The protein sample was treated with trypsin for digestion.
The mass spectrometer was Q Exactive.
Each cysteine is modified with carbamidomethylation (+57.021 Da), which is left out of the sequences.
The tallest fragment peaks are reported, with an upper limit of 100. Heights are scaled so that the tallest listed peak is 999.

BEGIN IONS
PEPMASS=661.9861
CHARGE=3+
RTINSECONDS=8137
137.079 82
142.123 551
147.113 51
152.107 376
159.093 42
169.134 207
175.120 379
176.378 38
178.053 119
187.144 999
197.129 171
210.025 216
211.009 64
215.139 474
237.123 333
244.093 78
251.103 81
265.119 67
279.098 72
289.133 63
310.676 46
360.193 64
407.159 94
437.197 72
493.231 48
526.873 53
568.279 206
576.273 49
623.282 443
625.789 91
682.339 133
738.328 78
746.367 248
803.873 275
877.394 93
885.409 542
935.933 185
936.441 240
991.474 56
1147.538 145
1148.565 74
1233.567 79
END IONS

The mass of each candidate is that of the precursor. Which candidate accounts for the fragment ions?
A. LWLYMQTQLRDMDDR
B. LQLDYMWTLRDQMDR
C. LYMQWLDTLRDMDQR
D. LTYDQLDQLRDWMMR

Option D.

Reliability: 0.99
Labelled peaks: [(159.093, "imm W"), (175.120, "y1"), (187.144, "a2"), (197.129, "b2-H2O"), (215.139, "b2"), (237.123, "internal-TY-CO"), (244.093, "internal-DQ"), (251.103, "internal-YD-CO"), (265.119, "internal-TY"), (279.098, "internal-YD"), (289.133, "y2-NH3"), (360.193, "b3-H2O"), (407.159, "internal-YDQ"), (437.197, "y3"), (493.231, "b4"), (568.279, "y8++"), (623.282, "y4"), (625.789, "y9++"), (682.339, "y10++"), (746.367, "y11++"), (803.873, "y12++"), (877.394, "y6-NH3"), (885.409, "y13++"), (935.933, "y14++"), (936.441, "y14++ iso1"), (1233.567, "y9-NH3")]